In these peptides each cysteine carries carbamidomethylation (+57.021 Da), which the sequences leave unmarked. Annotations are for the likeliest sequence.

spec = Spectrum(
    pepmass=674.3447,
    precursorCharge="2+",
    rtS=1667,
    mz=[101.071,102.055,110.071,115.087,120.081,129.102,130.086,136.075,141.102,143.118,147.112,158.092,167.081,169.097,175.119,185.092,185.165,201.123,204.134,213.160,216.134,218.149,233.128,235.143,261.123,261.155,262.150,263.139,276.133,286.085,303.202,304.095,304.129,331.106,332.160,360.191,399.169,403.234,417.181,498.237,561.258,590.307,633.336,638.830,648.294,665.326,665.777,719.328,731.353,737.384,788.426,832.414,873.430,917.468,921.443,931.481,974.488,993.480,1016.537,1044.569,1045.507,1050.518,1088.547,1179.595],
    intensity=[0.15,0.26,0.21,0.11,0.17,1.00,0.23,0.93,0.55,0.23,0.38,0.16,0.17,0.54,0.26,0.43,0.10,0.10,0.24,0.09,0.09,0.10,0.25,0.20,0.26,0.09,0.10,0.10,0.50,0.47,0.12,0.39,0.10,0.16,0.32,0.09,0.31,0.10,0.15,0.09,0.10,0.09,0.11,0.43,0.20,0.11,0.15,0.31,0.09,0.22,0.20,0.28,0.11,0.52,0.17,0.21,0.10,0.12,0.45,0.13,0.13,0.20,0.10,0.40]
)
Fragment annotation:
| m/z | ion |
|---|---|
| 147.112 | y1 |
| 204.134 | y2 |
| 303.202 | y3 |
| 788.426 | y7 |
| 917.468 | y8 |
| 1016.537 | y9 |
| 1179.595 | y10 |
| 590.307 | y10^2 |
| 638.830 | y11^2 |
| 169.097 | b2 |
| 332.160 | b3 |
| 129.102 | y1-H2O |
| 130.086 | y1-NH3 |
| 141.102 | a2 |
| 360.191 | internal PYV |
| 102.055 | imm E |
| 136.075 | imm Y |
Possible peptides:
  APYVEDVRDVGK	0.90
Calculated mass: 1346.6830 Da
Precursor mass error: -6.1 ppm
Source protein: Agmatinase (PTTT1_LOCUS35027, A0A8J9X984)
Species: Phaeodactylum tricornutum
Neutral mass: 1346.675 Da
Order taken from the database: D6-D9

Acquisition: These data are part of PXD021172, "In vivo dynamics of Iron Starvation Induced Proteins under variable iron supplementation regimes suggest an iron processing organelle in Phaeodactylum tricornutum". Sample origin: Phaeodactylum tricornutum. Proteins were subjected to digestion with trypsin. For these measurements the instrument was Q Exactive Plus.